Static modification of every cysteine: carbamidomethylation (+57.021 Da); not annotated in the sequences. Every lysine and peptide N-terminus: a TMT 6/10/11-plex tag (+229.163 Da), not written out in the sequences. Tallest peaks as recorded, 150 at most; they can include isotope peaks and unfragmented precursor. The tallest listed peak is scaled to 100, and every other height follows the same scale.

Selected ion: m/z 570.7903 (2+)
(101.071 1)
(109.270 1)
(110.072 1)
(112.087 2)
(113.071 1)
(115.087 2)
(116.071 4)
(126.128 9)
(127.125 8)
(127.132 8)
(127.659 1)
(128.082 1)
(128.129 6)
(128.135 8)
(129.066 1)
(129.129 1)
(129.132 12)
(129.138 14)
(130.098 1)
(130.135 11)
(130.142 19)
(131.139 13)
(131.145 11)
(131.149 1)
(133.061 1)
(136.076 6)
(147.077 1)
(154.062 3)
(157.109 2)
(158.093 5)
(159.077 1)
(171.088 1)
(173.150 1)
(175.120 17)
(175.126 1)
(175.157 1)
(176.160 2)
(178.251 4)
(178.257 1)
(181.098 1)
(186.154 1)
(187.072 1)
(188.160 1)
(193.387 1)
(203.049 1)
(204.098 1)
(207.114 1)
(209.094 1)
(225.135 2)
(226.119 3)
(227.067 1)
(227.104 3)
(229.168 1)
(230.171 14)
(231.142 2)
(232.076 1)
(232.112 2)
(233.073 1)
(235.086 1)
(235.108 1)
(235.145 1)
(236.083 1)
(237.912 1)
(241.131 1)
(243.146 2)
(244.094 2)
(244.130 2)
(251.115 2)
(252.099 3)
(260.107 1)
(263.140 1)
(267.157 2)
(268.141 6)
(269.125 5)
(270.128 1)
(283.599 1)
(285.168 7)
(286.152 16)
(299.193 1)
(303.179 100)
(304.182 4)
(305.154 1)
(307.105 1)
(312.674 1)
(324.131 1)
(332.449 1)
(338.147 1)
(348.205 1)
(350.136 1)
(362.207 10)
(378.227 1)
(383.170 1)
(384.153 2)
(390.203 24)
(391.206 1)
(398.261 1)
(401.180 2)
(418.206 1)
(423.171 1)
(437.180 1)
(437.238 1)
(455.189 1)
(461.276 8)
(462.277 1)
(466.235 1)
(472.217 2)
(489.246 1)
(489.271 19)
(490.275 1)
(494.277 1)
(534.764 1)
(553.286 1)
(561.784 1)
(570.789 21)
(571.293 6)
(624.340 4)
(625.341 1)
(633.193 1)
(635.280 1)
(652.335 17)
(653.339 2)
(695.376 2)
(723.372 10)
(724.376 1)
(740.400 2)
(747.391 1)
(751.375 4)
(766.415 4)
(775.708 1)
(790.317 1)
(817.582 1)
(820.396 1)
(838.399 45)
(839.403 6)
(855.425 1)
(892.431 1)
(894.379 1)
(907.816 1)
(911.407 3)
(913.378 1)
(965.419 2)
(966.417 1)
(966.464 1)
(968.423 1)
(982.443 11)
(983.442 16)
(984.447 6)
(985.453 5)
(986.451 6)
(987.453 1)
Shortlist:
- CVYADQR [0.99]
Modifications: only the fixed ones | Chemical formula: C45[13C]4H78N13[15N]O15S | Mass error: +5.6 ppm | Explained intensity: 76% | Bonds covered: 6 of 6 | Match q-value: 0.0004 | Protein: Oligopeptide/dipeptide ABC transporter, ATPase subunit (Dhaf_3017, B8FZX9) | Species: Desulfitobacterium hafniense | Observed mass: 1139.566 Da
Peak identities: imm Q = 101.071; imm R-NH3 = 112.087; reporter ion = 126.128; reporter ion = 127.125; reporter ion = 127.132; reporter ion = 128.129; reporter ion = 128.135; reporter ion = 129.129; reporter ion = 129.132; reporter ion = 129.138; reporter ion = 130.135; reporter ion = 130.142; reporter ion = 131.139; reporter ion = 131.145; reporter ion = 131.149; imm Y = 136.076; y1-H2O = 157.109; y1-NH3 = 158.093; internal-AD-CO = 159.077; y1 = 175.120; internal-AD = 187.072; internal-YA-CO = 207.114; tag ion = 230.171; internal-YA = 235.108; internal-VY-CO = 235.145; internal-DQ = 244.094; internal-VY = 263.140; y2-H2O = 285.168; y2-NH3 = 286.152; y2 = 303.179; y2 M+1 = 304.182; internal-YAD = 350.136; a1 = 362.207; b1 = 390.203; b1 M+1 = 391.206; y3-NH3 = 401.180; y3 = 418.206; a2 = 461.276; a2 M+1 = 462.277; y4-NH3 = 472.217; y4 = 489.246; b2 = 489.271; b2 M+1 = 490.275; p-H2O²⁺ = 561.784; p²⁺ = 570.789; p²⁺ M+1 = 571.293; a3 = 624.340; a3 M+1 = 625.341; y5-NH3 = 635.280; b3 = 652.335; b3 M+1 = 653.339; a4 = 695.376; b4 = 723.372; b4 M+1 = 724.376; y6 = 751.375; b5-H2O = 820.396; b5 = 838.399; b5 M+1 = 839.403; b6 = 966.464

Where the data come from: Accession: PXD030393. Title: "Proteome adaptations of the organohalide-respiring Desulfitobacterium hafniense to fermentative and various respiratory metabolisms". The sample analysed here came from Desulfitobacterium hafniense DCB-2. Sample conditions: strain: DCB-2; material: cells; extract: OFF-Gel peptide fraction; fraction: 04. Enzyme: trypsin. Data were collected with HCD fragmentation on Orbitrap Fusion Lumos.